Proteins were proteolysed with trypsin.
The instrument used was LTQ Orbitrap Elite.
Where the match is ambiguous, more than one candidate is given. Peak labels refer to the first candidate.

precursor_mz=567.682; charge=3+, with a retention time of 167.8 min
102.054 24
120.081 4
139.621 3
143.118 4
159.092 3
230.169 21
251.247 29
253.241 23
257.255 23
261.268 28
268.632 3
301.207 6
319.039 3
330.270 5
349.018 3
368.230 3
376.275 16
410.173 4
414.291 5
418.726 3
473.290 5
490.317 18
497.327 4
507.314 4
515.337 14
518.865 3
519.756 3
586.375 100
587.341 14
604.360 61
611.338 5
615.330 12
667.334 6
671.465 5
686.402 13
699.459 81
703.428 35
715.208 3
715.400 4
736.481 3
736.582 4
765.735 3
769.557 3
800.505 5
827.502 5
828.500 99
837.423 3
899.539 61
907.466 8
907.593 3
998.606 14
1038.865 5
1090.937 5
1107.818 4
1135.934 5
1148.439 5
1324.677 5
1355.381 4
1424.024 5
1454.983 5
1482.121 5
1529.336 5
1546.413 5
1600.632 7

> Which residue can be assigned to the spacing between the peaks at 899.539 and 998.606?
They sit 99.067 apart, and that matches valine (V) (residue mass 99.068).

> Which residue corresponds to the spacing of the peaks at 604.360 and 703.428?
The observed gap, 99.068, agrees with the residue mass of valine (V), 99.068.

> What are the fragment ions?
immonium E (102.054), intact tag (230.169), b1 (301.207), y1 (376.275), b2 (414.291), y2-NH3 (473.290), y2 (490.317), b3-H2O (497.327), b3 (515.337), b4 (586.375), y3 (604.360), a5 (671.465), y4-NH3 (686.402), b5 (699.459), y4 (703.428), a6 (800.505), b6 (828.500), b7 (899.539), b8 (998.606)

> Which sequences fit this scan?
(+229.16)-ALTALEAVVNNK(+229.16)
Chance of being right: 0.99

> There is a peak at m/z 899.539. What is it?
At m/z 899.539: b7, corresponding to the first 7 residues (ALTALEA), charge 1+.

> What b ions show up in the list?
b1, b2, b3, b4, b5, b6, b7 and b8.

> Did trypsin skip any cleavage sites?
There are none.

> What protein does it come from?
cysteine--tRNA ligase (MGAL_10B051928, A0A8B6F3Y2), residues 139 to 150 (other genes whose proteins hold it: 1).